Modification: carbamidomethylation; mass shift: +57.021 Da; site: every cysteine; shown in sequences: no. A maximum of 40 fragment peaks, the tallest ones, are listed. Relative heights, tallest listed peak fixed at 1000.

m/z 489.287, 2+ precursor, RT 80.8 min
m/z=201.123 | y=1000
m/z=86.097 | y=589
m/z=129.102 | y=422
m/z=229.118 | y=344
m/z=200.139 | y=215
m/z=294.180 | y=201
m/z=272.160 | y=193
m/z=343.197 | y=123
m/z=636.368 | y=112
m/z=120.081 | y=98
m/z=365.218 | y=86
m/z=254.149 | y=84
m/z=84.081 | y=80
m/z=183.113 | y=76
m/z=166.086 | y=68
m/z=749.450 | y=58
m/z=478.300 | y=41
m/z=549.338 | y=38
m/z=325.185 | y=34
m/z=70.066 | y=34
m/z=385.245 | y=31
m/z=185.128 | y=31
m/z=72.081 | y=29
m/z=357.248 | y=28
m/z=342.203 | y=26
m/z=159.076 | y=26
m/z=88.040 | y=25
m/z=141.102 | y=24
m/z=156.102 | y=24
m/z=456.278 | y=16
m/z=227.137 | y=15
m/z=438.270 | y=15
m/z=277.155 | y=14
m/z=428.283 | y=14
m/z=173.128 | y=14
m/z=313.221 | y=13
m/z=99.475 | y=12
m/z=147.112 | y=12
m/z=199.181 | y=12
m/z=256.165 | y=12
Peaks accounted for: 166.086 is y1 +F | 294.180 is y2 +K | 365.218 is y3 +A | 478.300 is y4 +L | 549.338 is y5 +A | 636.368 is y6 +S | 749.450 is y7 +L | 229.118 is b2 +DL | 342.203 is b3 +L | 277.155 is y2-NH3 | 88.040 is a1 | 201.123 is a2 | 159.076 is internal-SA | 185.128 is internal-AL | 200.139 is internal-AK | 254.149 is internal-LSA-H2O | 256.165 is internal-ALA | 272.160 is internal-LSA | 313.221 is internal-LAK | 343.197 is internal-SALA | 385.245 is internal-LLSA | 84.081 is imm K-NH3 | 86.097 is imm L/I | 120.081 is imm F
Likeliest peptide: DLLSALAKF (prob. 0.99)
Theoretical neutral mass: 976.5593 Da
Cleavages seen: 7 of 8
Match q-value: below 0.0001
Protein match: Replication protein A subunit (PTTT1_LOCUS14788, A0A8J9TIH4)
Precursor neutral mass: 976.559 Da
Stretches of unproven order: D1-L2

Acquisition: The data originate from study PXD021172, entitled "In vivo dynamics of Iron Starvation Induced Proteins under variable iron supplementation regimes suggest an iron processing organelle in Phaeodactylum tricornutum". This one is from Phaeodactylum tricornutum. The sample: material: cells. Cleaved with trypsin. The measurements were made on Q Exactive Plus.